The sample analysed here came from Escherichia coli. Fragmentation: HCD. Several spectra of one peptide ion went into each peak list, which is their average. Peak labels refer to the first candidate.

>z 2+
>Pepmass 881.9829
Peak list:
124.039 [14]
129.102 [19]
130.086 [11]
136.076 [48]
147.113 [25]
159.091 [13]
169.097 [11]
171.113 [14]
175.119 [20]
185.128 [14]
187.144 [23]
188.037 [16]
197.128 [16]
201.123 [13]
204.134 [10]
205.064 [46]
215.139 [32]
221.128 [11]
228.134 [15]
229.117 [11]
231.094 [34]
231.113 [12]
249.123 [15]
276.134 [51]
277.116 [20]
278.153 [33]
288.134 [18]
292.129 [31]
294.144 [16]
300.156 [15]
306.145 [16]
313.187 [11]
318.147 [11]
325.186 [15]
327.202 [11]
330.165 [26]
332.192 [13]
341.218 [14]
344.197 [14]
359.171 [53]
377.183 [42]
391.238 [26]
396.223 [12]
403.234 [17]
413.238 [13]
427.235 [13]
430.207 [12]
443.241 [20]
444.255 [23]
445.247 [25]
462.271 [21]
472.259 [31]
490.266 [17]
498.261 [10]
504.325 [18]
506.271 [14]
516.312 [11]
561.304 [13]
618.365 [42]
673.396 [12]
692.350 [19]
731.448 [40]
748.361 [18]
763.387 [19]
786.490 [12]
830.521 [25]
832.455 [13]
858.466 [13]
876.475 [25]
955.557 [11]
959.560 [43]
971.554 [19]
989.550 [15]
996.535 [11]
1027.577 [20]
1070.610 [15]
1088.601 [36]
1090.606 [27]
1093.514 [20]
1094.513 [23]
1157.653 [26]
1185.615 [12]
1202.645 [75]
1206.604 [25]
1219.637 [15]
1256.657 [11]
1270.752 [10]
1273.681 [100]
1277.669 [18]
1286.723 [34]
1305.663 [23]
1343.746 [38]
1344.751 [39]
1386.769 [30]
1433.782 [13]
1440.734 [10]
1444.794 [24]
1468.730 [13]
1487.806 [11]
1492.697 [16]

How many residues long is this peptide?
The peptide has 16 residues.

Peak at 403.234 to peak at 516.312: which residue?
Observed 113.078, residue mass 113.084, matched to leucine or isoleucine (L/I).

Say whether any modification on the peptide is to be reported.
No, none.

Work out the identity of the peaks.
147.113 -> y(1), 204.134 -> y(2), 332.192 -> y(3), 403.234 -> y(4), 516.312 -> y(5), 858.466 -> y(8), 971.554 -> y(9), 1070.610 -> y(10), 1157.653 -> y(11), 1270.752 -> y(12), 1433.782 -> y(13), 231.094 -> b(2), 330.165 -> b(3), 129.102 -> y(1)-H2O, 130.086 -> y(1)-NH3, 136.076 -> imm Y

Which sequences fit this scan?
TEVYLSVLENVLAQGK (near certain)

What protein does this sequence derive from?
Replication restart protein PriA (priA, P17888), residues 231 to 246.